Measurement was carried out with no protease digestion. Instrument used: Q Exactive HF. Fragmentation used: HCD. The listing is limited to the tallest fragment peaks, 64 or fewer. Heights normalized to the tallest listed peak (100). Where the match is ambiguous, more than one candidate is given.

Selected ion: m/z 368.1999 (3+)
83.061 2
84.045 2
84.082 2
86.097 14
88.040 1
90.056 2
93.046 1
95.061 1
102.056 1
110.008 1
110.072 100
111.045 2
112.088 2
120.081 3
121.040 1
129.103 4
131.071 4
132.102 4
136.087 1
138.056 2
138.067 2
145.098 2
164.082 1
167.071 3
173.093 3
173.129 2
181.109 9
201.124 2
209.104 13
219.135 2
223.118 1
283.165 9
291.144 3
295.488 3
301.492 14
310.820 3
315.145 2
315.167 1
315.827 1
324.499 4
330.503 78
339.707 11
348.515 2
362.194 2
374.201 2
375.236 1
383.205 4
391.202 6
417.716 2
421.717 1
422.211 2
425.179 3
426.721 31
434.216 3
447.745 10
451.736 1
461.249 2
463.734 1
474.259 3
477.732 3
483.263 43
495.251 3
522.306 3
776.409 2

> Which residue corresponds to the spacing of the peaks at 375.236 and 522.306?
The residue matching the gap of 147.070 is phenylalanine (F), residue mass 147.068.

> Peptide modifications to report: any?
None.

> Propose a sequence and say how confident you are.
{"HATDRFRSL": 0.99}

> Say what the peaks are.
86.10: imm(L/I)
88.04: imm(D)
110.07: imm(H)
112.09: imm(R-NH3)
120.08: imm(F)
132.10: y1
145.10: internal AT-CO
173.09: internal AT
181.11: a2
201.12: y2-H2O
209.10: b2
219.14: y2
291.14: b5^2+
339.71: y5^2+
362.19: precursor-H2O^3+
375.24: y3
425.18: b4
434.22: b7-NH3^2+
447.75: y7^2+
474.26: y8-H2O^2+
477.73: b8-NH3^2+
483.26: y8^2+
522.31: y4
776.41: y6-NH3

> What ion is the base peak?
The peak at m/z 110.072 comes from imm(H), that is, the immonium ion of histidine.

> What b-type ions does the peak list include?
b2, b4 and b5.

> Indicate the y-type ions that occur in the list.
y1, y2, y3, y4, y5, y7 and y8.

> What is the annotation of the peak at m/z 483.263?
It is y8^2+ at m/z 483.263: the last 8 residues (ATDRFRSL), charge 2+.